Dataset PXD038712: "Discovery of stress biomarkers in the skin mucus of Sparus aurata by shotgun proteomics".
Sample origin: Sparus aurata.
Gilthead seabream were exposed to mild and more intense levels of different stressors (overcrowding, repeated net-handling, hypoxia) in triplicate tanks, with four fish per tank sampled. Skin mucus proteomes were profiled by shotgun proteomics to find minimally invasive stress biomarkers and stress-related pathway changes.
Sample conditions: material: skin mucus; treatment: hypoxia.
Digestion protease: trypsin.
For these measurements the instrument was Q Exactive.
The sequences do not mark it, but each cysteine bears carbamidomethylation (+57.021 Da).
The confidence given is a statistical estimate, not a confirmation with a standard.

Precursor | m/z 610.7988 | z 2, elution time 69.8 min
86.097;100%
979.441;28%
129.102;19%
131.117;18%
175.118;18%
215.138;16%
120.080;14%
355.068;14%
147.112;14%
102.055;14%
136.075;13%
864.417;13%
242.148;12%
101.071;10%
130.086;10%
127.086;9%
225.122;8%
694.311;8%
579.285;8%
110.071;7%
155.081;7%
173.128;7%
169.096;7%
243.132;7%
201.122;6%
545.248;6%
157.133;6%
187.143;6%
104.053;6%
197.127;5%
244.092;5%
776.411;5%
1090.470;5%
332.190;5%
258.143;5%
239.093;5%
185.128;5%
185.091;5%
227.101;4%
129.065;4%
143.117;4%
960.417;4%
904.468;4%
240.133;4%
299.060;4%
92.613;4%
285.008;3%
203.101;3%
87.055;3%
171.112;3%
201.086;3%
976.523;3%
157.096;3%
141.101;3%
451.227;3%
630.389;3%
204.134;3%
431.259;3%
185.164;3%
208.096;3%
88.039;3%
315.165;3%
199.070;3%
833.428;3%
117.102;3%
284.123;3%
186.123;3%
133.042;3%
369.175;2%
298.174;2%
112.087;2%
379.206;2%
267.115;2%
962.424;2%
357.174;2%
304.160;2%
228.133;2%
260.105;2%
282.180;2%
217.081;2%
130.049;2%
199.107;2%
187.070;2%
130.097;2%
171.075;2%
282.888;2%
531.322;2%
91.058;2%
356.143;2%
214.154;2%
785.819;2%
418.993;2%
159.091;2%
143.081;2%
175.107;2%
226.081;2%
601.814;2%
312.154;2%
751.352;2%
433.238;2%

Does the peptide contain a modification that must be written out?
No reportable modification.

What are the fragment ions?
86.097,L/I immonium
88.039,D immonium
101.071,Q immonium
102.055,E immonium
112.087,R-NH3 immonium
120.080,F immonium
175.118,y1
214.154,a2
225.122,b2-NH3
242.148,b2
304.160,y2
357.174,b3
451.227,y3
545.248,y9-H2O++
579.285,y4
694.311,y5
864.417,y7
979.441,y8
1090.470,y9-NH3

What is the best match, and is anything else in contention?
LQDGLDQFER, probability 99%

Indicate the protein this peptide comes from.
Armadillo like helical domain containing 3 (ARMH3, A0A671TNX2), residues 653 to 662.